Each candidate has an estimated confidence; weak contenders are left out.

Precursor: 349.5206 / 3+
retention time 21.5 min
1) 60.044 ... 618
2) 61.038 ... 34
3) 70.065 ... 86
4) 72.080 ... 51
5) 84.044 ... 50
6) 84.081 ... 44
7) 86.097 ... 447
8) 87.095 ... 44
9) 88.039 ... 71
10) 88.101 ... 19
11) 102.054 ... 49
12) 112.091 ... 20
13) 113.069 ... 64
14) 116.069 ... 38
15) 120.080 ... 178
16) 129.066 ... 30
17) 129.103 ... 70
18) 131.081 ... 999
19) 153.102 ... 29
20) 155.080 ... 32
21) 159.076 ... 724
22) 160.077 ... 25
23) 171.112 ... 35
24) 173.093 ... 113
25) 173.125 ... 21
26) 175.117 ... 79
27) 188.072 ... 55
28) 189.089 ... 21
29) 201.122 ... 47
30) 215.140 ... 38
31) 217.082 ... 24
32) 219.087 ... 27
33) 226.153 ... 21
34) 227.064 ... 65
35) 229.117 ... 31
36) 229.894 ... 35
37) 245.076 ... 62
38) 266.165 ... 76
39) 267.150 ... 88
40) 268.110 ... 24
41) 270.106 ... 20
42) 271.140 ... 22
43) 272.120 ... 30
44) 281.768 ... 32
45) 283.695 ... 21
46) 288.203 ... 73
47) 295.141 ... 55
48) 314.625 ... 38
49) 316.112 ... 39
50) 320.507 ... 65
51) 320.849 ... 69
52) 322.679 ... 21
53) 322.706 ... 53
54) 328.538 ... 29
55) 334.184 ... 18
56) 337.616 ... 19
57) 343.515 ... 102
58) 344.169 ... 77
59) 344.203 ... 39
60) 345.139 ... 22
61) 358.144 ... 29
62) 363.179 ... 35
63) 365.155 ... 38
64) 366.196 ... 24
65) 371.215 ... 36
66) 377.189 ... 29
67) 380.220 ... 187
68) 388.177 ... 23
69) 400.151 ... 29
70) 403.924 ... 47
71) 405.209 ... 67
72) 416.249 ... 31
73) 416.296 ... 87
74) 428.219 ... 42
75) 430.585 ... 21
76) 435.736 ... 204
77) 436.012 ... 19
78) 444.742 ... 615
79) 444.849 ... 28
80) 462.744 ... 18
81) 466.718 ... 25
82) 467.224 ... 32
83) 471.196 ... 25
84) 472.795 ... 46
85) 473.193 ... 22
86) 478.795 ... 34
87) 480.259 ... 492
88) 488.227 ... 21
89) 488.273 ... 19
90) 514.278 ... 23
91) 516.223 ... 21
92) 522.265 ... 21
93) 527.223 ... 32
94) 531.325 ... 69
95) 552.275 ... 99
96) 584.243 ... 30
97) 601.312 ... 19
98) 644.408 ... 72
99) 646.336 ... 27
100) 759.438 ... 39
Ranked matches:
1. SAEDLDKLR (99%)
PTMs: none | Theoretical neutral mass: 1045.5404 Da | Precursor error: -0.4 ppm | Share of listed intensity explained: 68% | Backbone bonds with an ion: 8 of 8 | Order taken from the database: none
Fragment annotation:
mz,ion
60.044,a1
84.044,imm. E-H2O
84.081,imm. K-NH3
86.097,imm. L/I
88.039,imm. D
102.054,imm. E
131.081,a2
159.076,b2
160.077,b2+i
175.117,y1
201.122,int. DL-CO
217.082,int. ED-CO
227.064,int. ED-H2O
229.117,int. DL
245.076,int. ED
266.165,y4(2+)
270.106,b3-H2O
288.203,y2
316.112,int. AED
320.507,y8(3+)
322.706,y5(2+)
343.515,prec-H2O(3+)
371.215,y6-H2O(2+)
380.220,y6(2+)
416.296,y3
435.736,y7-H2O(2+)
444.742,y7(2+)
480.259,y8(2+)
516.223,b5
531.325,y4
644.408,y5
759.438,y6

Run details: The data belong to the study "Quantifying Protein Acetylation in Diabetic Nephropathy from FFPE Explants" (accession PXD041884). The sample under study is from Homo sapiens. Sample conditions: material: kidney explant tissue (formalin-fixed paraffin-embedded); clinical group: non-diabetic control. The proteins underwent trypsin digestion. Which instrument and fragmentation? 6550 iFunnel Q-TOF LC/MS and CID.